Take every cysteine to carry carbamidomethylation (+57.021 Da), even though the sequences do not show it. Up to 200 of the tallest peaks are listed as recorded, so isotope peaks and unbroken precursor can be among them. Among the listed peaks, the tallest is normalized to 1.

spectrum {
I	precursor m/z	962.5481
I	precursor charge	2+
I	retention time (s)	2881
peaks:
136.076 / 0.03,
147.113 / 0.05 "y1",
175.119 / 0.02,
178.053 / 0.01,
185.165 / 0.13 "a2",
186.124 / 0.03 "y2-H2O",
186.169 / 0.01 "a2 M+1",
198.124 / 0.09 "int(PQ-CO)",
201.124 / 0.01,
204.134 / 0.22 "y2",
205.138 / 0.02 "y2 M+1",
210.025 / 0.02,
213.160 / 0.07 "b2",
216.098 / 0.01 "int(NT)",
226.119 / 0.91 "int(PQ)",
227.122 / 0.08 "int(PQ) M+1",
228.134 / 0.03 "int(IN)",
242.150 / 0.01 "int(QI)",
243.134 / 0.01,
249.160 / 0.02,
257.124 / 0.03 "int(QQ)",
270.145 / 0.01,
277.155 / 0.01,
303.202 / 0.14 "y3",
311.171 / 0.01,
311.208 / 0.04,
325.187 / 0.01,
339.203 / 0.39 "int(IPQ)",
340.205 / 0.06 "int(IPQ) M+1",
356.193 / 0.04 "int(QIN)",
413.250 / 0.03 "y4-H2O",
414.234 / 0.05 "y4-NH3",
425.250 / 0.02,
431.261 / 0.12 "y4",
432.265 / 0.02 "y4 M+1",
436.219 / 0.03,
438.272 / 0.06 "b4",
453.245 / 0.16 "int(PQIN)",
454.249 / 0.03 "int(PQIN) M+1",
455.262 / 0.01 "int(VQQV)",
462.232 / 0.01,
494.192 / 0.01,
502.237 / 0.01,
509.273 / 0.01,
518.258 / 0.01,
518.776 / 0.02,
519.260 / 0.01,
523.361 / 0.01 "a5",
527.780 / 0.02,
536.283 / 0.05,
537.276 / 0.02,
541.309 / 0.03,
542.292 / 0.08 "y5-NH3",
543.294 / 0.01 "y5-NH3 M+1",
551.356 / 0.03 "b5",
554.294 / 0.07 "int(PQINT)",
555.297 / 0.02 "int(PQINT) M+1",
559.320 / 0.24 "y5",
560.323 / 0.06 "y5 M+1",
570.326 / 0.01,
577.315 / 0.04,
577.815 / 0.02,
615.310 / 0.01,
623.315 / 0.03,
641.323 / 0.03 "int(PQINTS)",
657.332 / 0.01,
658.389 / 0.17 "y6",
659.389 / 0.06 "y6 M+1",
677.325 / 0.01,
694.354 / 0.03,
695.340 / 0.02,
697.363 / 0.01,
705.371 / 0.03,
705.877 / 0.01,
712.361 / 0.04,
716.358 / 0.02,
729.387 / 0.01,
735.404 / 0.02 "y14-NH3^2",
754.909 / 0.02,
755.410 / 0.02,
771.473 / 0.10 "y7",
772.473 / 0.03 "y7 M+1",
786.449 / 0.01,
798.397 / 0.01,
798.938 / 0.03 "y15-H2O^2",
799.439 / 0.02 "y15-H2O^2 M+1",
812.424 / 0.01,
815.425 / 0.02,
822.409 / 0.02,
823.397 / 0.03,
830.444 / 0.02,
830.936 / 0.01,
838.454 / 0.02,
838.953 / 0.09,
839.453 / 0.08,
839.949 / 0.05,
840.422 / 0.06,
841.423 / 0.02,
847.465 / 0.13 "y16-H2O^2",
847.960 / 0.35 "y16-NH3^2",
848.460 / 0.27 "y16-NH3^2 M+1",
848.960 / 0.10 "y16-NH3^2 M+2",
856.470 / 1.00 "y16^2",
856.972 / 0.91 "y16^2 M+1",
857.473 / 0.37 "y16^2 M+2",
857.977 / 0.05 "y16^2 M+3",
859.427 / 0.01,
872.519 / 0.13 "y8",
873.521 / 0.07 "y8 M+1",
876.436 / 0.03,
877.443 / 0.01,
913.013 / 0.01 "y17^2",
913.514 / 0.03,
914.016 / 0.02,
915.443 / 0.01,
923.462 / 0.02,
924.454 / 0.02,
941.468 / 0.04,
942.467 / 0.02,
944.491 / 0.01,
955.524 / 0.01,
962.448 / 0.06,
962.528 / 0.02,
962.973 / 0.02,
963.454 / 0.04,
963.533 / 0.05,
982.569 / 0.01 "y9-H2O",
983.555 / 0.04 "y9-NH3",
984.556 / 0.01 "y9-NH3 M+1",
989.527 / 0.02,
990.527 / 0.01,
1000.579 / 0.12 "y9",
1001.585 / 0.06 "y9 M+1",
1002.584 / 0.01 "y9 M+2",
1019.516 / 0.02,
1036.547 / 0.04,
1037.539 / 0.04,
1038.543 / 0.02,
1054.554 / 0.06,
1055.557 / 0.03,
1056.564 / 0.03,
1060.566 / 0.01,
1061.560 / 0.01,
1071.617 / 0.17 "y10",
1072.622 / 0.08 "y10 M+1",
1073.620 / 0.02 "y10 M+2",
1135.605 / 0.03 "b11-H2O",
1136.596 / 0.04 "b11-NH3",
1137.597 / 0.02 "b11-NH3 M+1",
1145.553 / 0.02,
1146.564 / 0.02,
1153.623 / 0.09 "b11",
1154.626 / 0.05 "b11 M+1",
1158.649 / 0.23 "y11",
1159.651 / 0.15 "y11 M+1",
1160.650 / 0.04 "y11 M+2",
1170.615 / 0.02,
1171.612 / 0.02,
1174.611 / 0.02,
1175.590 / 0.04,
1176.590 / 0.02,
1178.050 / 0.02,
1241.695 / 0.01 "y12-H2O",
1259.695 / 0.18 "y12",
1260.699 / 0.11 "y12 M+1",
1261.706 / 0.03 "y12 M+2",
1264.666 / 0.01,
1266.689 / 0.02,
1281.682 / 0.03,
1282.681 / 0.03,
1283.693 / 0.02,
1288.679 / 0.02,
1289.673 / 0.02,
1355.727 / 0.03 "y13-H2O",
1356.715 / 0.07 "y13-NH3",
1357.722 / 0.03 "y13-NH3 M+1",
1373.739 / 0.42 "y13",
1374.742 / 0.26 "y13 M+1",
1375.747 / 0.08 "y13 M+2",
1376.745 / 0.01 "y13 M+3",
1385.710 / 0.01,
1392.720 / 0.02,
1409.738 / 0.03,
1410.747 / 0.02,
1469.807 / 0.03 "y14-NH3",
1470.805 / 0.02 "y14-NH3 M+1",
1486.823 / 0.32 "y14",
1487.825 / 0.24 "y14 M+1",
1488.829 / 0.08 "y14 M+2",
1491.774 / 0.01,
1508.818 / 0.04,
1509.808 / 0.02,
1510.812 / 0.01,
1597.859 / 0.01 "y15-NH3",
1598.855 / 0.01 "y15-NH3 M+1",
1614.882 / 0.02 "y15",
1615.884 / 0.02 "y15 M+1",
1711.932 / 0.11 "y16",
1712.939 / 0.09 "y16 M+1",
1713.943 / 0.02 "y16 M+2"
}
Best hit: VIPQINTSAQTLVQQVGK
Chance of being right: 99%
Mods: none; Molecular formula: C84H146N24O27; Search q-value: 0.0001; Source protein: Sll0606 protein (sll0606, Q55723); Residues: 243-260; Residues the ladder does not order: none

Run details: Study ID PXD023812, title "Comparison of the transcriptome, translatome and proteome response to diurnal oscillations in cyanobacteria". The biological source of the sample is Synechocystis sp. PCC 6803 substr. GT-I. Protease: trypsin. The mass spectrometer used was Q Exactive HF, with HCD as the fragmentation method.